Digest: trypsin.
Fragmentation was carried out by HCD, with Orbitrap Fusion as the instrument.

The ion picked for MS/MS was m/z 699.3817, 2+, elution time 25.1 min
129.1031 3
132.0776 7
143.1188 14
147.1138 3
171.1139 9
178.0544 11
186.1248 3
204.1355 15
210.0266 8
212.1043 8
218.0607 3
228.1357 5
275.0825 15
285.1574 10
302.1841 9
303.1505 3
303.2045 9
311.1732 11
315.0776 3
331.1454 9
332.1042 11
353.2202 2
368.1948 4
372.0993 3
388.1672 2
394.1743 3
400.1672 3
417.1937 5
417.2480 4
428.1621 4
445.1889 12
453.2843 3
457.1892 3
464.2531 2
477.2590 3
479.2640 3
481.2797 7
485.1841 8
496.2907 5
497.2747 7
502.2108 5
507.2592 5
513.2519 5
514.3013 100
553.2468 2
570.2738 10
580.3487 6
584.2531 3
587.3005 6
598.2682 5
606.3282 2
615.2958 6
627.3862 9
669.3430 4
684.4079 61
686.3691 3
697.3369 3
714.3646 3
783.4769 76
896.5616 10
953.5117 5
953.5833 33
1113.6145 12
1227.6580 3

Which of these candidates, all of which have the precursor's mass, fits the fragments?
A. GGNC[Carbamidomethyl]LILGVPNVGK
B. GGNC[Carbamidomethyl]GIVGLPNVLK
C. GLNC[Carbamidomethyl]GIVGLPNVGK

The answer is C. Matched b and y ions per candidate: 9 for A, 1 for B and 18 for C.

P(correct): 99%
Fragment ions:
* 129.1031 = y1-H2O
* 143.1188 = a2
* 147.1138 = y1
* 171.1139 = b2
* 186.1248 = y2-H2O
* 204.1355 = y2
* 212.1043 = internal PN
* 218.0607 = internal C[Carbamidomethyl]G
* 228.1357 = internal LN
* 275.0825 = internal NC[Carbamidomethyl]
* 285.1574 = b3
* 303.2045 = y3
* 311.1732 = internal PNV
* 331.1454 = internal C[Carbamidomethyl]GI
* 332.1042 = internal NC[Carbamidomethyl]G
* 368.1948 = internal PNVG
* 388.1672 = internal LNC[Carbamidomethyl]
* 417.1937 = a4
* 417.2480 = y4
* 428.1621 = b4-NH3
* 445.1889 = b4
* 485.1841 = b5-NH3
* 497.2747 = y5-NH3
* 502.2108 = b5
* 514.3013 = y5
* 587.3005 = a6
* 598.2682 = b6-NH3
* 615.2958 = b6
* 627.3862 = y6
* 684.4079 = y7
* 686.3691 = a7
* 697.3369 = b7-NH3
* 714.3646 = b7
* 783.4769 = y8
* 896.5616 = y9
* 953.5833 = y10
* 1113.6145 = y11
* 1227.6580 = y12